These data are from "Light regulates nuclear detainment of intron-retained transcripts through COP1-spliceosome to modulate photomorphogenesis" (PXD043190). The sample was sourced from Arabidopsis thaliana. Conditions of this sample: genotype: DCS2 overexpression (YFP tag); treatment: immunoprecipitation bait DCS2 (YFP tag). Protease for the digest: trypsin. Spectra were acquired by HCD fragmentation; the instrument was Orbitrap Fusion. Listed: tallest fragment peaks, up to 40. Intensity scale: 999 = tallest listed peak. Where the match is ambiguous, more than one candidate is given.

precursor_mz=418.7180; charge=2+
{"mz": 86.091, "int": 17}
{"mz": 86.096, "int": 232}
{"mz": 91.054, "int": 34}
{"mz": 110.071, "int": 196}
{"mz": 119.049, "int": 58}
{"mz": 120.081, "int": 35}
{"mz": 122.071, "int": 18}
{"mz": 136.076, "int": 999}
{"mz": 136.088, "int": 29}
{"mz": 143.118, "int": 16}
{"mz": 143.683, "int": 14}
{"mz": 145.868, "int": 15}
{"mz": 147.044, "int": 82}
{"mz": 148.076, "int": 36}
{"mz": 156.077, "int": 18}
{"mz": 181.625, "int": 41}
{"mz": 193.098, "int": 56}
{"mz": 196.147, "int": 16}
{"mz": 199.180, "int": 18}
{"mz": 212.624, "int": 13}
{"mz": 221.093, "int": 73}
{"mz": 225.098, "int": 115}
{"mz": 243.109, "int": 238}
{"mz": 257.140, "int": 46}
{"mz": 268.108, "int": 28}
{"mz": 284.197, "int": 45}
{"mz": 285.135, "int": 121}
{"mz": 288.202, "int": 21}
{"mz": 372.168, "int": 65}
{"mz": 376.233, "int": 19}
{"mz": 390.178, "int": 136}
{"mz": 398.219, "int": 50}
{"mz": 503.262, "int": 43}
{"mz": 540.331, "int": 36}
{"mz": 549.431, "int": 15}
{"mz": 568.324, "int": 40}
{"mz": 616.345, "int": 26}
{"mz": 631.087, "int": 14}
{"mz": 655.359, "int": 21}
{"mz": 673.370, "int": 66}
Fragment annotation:
m/z 243.109: y2
m/z 390.178: y3
m/z 503.262: y4
m/z 616.345: y5
m/z 673.370: y6
m/z 221.093: b2
m/z 225.098: y2-H2O
m/z 372.168: y3-H2O
m/z 655.359: y6-H2O
m/z 193.098: a2
m/z 257.140: internal FH-CO
m/z 284.197: internal GLI
m/z 285.135: internal FH
m/z 398.219: internal IFH
m/z 86.096: Imm-L/I
m/z 110.071: Imm-H
m/z 120.081: Imm-F
m/z 136.076: Imm-Y
Proposed peptide: YGLIFHS, secure
Calculated mass: 835.4228 Da; Backbone bonds with an ion: 5 of 6; Termini: one end was not made by the enzyme